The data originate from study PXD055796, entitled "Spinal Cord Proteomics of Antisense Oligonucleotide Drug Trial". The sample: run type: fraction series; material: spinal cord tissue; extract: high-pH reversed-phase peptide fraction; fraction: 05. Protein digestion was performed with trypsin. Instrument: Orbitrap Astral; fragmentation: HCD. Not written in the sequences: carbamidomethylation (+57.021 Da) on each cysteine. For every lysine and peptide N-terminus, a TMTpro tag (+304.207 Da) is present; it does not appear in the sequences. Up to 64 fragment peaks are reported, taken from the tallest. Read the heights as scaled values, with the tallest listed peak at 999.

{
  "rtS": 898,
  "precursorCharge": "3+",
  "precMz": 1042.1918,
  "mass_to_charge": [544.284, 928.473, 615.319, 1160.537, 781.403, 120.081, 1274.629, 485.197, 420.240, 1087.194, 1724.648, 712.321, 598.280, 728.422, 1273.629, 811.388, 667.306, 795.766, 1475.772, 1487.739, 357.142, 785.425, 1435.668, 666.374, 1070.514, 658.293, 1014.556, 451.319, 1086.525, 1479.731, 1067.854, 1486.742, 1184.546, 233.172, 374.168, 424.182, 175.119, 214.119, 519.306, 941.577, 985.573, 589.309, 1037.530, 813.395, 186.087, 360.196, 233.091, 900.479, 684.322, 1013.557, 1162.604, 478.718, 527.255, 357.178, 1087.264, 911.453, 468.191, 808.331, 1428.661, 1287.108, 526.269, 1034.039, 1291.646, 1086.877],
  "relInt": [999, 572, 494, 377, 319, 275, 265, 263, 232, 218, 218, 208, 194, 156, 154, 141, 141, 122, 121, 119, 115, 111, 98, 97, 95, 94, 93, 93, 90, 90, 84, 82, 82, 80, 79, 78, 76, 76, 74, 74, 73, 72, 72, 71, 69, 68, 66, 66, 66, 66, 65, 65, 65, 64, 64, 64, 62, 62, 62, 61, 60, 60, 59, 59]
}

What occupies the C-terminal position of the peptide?
The residue is arginine (R).

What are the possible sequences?
DVFDFIPGSDQLNVISCQGLAPSQGR
Estimated confidence: 99%

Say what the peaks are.
544.284 [y5], 928.473 [b5], 615.319 [y6], 1160.537 [y11], 781.403 [b4], 120.081 [imm(F)], 485.197 [int PGSDQ], 420.240 [b1], 598.280 [int PGSDQL], 1273.629 [y12], 1487.739 [y14 13C], 357.142 [int PGSD], 785.425 [y8], 666.374 [b3], 1486.742 [y14], 175.119 [y1], 214.119 [int NV], 519.306 [b2], 186.087 [int QG], 360.196 [y3], 900.479 [a5], 527.255 [y5-NH3], 357.178 [int DQL], 526.269 [y5-H2O]

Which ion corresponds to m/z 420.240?
mz=420.240; ion=b1; description=the first residue (D), charge 1+

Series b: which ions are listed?
b1, b2, b3, b4 and b5.

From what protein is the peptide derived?
Collagen alpha-1(VI) chain (COL6A1, P12109), residues 758 to 783.